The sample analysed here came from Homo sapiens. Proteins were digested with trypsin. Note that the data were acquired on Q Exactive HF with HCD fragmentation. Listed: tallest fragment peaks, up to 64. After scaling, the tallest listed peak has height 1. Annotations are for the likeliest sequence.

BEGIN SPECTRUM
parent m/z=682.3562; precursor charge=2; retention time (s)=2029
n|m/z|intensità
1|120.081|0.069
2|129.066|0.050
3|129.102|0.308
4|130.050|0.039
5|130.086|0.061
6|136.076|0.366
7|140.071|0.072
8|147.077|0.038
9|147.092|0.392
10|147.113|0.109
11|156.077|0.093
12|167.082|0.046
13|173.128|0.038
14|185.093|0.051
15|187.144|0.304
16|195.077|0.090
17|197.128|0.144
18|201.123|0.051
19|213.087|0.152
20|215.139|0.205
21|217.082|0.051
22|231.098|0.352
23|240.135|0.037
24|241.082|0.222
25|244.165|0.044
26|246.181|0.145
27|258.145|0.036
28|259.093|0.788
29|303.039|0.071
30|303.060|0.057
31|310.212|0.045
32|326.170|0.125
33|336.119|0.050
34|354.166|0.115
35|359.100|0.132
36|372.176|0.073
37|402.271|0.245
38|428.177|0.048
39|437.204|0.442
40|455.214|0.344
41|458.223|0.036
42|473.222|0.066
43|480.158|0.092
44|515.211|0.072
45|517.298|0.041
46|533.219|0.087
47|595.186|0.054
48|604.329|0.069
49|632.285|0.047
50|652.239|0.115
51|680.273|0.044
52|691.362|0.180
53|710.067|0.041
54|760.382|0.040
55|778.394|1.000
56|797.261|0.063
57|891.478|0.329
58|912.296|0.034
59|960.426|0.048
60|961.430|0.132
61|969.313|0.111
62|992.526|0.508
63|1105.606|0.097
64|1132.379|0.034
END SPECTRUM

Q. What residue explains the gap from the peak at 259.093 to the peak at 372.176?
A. Gap of 113.083 observed, consistent with residue mass 113.084 for leucine or isoleucine (L/I).

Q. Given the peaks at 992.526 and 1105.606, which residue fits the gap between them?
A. That is a gap of 113.080, so it matches leucine or isoleucine (L/I) (residue mass 113.084).

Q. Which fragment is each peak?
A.
y1+: 147.113
y2+: 246.181
y4+: 402.271
y5+: 517.298
y6+: 604.329
y7+: 691.362
y8+: 778.394
y9+: 891.478
y10+: 992.526
y11+: 1105.606
b2+: 259.093
b3+: 372.176
b4+: 473.222
y1-H2O+: 129.102
y1-NH3+: 130.086
b2-H2O+: 241.082
b3-H2O+: 354.166
b4-H2O+: 455.214
a2+: 231.098
internal IS-CO: 173.128
internal IT-CO: 187.144
internal IT-H2O: 197.128
internal IS: 201.123
internal IT: 215.139

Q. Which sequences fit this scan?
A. EEITISSSDGVVK
Reliability: 99%

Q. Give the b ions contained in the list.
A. b2, b3 and b4.

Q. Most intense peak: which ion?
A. m/z 778.394: y8+, the last 8 residues (SSSDGVVK), charge 1+.

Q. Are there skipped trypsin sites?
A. No missed cleavages.

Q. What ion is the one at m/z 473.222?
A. The peak at m/z 473.222 is b4+: the first 4 residues (EEIT), charge 1+.